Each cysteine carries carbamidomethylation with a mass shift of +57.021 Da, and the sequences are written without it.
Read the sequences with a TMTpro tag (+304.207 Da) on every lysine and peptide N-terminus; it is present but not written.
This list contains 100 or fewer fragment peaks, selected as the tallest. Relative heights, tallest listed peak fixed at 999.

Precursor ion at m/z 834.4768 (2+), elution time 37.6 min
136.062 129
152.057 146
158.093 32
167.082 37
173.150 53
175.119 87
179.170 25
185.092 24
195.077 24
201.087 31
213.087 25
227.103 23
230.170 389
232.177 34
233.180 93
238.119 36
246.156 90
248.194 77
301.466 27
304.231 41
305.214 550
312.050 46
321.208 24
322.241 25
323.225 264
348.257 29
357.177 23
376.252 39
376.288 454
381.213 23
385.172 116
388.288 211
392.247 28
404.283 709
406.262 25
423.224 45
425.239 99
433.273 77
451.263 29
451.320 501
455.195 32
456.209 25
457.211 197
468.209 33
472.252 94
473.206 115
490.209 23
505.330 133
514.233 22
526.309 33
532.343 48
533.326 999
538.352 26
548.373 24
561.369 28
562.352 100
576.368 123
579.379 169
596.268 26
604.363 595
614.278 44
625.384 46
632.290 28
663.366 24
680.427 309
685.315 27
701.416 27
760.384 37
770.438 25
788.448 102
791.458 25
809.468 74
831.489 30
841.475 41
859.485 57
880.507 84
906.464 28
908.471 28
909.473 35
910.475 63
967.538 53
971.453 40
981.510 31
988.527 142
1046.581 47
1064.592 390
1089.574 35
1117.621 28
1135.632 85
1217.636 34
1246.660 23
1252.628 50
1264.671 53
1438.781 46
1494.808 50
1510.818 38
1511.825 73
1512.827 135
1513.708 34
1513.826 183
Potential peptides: {"VEAPSAETQK": "secure"}
Theoretical neutral mass: 1666.9387 Da; Explained intensity: 61%; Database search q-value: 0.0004
Interpreted peaks:
167.082  internal PS-H2O
185.092  internal PS
201.087  internal EA
305.214  intact tag
376.288  a1
385.172  internal EAPS
404.283  b1
451.320  y1
505.330  a2
533.326  b2
561.369  y2-H2O
562.352  y2-NH3
576.368  a3
579.379  y2
604.363  b3
614.278  internal PSAETQ
680.427  y3
701.416  b4
770.438  b5-H2O
788.448  b5
791.458  y4-H2O
809.468  y4
831.489  a6
841.475  b6-H2O
859.485  b6
880.507  y5
967.538  y6
988.527  b7
1046.581  y7-H2O
1064.592  y7
1089.574  b8
1117.621  y8-H2O
1135.632  y8
1217.636  b9
1246.660  y9-H2O
1264.671  y9

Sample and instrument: Sample organism: Mus musculus. Sample details: run type: fraction series; material: leukemia cells from xenograft; health: CRLF2-rearranged Ph-like B-cell acute lymphoblastic leukemia; treatment: ruxolitinib in vivo; extract: TiO2 phosphopeptide enrichment; mixed channels: ruxolitinib 0, 3, 7, 28, 56 days in two xenograft models; fraction: 17. Enzymatic digestion was performed using trypsin. These are HCD spectra acquired on Q Exactive HF.